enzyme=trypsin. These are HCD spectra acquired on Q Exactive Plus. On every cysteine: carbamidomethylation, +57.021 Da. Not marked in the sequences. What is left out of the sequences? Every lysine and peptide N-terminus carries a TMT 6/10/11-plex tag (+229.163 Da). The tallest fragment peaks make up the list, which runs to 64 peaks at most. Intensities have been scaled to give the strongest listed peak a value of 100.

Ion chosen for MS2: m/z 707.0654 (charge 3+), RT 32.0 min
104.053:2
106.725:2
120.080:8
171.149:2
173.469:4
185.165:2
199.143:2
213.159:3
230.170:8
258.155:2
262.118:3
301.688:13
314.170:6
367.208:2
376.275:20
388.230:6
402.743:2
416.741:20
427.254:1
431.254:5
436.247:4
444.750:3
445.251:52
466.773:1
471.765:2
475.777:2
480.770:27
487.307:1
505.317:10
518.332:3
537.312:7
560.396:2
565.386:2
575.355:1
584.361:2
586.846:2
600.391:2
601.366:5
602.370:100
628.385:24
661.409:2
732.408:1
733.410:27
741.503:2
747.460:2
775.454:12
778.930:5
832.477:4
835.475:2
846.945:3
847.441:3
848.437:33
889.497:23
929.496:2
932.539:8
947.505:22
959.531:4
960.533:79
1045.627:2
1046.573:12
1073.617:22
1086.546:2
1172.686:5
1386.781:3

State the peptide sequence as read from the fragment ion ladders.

Precursor neutral mass is 2118.174 Da (m/z 707.0654, charge state 3+).

y fragments, read from the C-terminus, starting with one water and one proton (19.018):
y1 376.275: +357.257 = K(+229.16)
y2 505.317: +129.042 = E
y3 602.370: +97.053 = P
y4 733.410: +131.040 = M
y5 848.437: +115.027 = D
y6 947.505: +99.068 = V
y7 1046.573: +99.068 = V
What is left from the last y ion to MH+: 1072.61 = a gap of unknown composition

Stepping through the b ions from the N-terminus, beginning from a proton (1.007):
b ion 628.385: +627.378 = a gap of unknown composition
b ion 775.454: +147.069 = F
b ion 832.477: +57.023 = G
b ion 889.497: +57.020 = G
b ion 960.533: +71.036 = A
b ion 1073.617: +113.084 = L/I
b ion 1172.686: +99.069 = V
b ion 1386.781: +214.095 = a gap (could be D + V, in either order)

From these steps alone: [627.378 Da]FGGALVVDMPEK. I and L are not distinguished.

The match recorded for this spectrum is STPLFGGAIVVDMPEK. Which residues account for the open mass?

627.378: [TMT6plex]-STPL, 627.379 by calculation
The peptide's calculated mass is 2118.180 Da.

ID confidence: secure, 99%
Fragment matches: 602.37 = y3, 960.53 = b8, 848.44 = y5, 733.41 = y4, 628.39 = b4, 889.50 = b7, 947.51 = y6, 1073.62 = b9, 376.28 = y1, 301.69 = y3(2+), 1046.57 = y7, 775.45 = b5, 505.32 = y2, 230.17 = tag ion, 932.54 = a8, 120.08 = imm(F), 314.17 = int. VVD, 1172.69 = b10, 832.48 = b6, 262.12 = int. FGG, 1386.78 = b12, 213.16 = int. IV, 171.15 = int. VV-CO, 600.39 = a4, 367.21 = y4(2+), 185.17 = int. IV-CO, 104.05 = imm(M), 199.14 = int. VV, 747.46 = a5, 584.36 = y3-H2O, 1045.63 = a9, 929.50 = y6-H2O, 427.25 = int. IVVD, 487.31 = a3